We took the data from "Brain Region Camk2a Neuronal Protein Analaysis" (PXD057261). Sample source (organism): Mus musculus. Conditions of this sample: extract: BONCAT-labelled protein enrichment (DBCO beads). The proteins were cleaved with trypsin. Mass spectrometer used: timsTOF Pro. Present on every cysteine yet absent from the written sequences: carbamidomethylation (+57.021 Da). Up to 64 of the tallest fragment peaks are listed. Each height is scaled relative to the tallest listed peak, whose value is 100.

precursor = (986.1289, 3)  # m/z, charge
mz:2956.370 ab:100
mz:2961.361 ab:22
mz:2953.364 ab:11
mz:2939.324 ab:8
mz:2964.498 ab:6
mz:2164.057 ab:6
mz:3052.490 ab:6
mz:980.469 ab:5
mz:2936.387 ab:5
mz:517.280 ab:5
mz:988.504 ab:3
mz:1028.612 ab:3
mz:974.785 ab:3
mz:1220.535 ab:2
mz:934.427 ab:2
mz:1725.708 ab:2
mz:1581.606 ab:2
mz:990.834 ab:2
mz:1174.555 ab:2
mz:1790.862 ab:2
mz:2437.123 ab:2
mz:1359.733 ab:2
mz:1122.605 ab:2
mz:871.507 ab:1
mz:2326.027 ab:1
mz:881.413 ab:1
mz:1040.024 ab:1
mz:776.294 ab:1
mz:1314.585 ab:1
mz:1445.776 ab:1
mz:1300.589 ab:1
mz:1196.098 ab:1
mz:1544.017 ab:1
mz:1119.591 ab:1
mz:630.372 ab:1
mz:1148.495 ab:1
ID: EFCENLSADCRENVIM[Oxidation]TQILPCIK (prob. 90%)
Modified residues: oxidation on M16
Share of listed intensity explained: 54%
Bonds covered: 6 of 23
From protein: Serine/threonine-protein phosphatase 2A 65 kDa regulatory subunit A alpha isoform (Ppp2r1a, Q76MZ3)
Residues: 308-331
Species: Mus musculus
Observed mass: 2955.365 Da
Stretches of unproven order: E1-E4, N5-L6, S7-E12, N13-I15, M16-T17, Q18-L20, P21-K24
Fragment ions: y4 at 517.280, y7 at 871.507, y9 at 1119.591, y12 at 1445.776, y18 at 2164.057, y20(2+) at 1196.098, b6-17 at 776.294, precursor at 2956.370